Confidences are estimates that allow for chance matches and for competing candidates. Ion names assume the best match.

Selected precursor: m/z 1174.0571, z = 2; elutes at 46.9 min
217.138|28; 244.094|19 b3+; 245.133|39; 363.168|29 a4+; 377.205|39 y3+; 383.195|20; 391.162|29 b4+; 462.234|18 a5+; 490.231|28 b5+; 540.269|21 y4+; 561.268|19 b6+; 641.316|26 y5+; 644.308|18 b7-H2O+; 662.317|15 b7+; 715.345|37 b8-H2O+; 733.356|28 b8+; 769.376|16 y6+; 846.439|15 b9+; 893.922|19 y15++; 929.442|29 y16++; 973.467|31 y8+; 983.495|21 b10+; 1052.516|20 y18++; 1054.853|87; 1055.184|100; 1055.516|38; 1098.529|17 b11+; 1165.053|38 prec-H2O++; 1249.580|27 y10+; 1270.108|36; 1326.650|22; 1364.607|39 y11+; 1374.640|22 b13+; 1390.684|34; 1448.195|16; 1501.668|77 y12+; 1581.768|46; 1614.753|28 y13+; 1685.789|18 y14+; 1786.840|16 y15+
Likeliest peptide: AGDFVATAIHDFEGFQTYTEK (prob. 99%)
Calculated monoisotopic mass: 2346.0804 Da; Mass error: +8.2 ppm; Matched intensity: 62%; Cleavages seen: 14 of 20; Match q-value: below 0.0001; From protein: ThiJ/PfpI family protein (DVU_0995, Q72DD4); Residues: 42-62; Order not fixed by the main ion series: A1-D3, F12-E13, G14-F15, T19-K21

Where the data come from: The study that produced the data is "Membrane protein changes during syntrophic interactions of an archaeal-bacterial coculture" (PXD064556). The study's record names Nitratidesulfovibrio vulgaris str. Hildenborough and Methanococcus maripaludis S2. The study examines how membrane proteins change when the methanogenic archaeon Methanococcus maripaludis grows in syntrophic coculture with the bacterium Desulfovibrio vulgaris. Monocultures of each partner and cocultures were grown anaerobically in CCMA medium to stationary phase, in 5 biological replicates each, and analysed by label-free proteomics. Sample conditions: material: whole cells; medium: CCMA medium, anaerobic, 37 °C; time: stationary phase. The protease used was trypsin. Acquisition: HCD on Orbitrap Exploris 480.